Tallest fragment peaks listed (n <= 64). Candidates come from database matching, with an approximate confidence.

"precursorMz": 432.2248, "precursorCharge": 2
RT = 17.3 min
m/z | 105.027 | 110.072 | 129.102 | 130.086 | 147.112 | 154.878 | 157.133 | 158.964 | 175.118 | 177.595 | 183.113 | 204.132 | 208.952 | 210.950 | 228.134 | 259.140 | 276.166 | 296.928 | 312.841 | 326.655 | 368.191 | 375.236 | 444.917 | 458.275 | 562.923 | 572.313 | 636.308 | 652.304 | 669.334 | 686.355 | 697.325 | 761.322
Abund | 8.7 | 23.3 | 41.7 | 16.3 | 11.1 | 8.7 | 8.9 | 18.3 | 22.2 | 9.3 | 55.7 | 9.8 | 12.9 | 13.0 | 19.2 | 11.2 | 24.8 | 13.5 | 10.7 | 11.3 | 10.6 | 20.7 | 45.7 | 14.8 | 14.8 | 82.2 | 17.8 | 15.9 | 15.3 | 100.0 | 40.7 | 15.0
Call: LNNM(ox)VTR
Confidence in the match: near certain, 98%
Mods: oxidation on M4; Calculated monoisotopic mass: 862.4331 Da; Error: +2.3 ppm; Share of listed intensity explained: 40%; Cleavages seen: 4 of 6; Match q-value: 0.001; Protein: Transcription elongation factor GreA (greA, A0A0B7GV08); Stretches of unproven order: L1-N2, N3-M4
Labelled peaks: y1 at 175.118, b2 at 228.134, y2-NH3 at 259.140, y2 at 276.166, y3 at 375.236, y5-CH4SO at 572.313, y5 at 636.308, y6-CH4SO at 686.355

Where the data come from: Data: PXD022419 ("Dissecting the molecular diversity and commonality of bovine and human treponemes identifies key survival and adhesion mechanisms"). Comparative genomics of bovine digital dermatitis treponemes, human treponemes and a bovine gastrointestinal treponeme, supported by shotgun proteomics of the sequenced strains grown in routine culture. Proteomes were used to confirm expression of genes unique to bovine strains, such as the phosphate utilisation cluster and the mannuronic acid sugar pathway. Conditions of this sample: material: cell pellet. Cleaved with trypsin. Recorded on Q Exactive.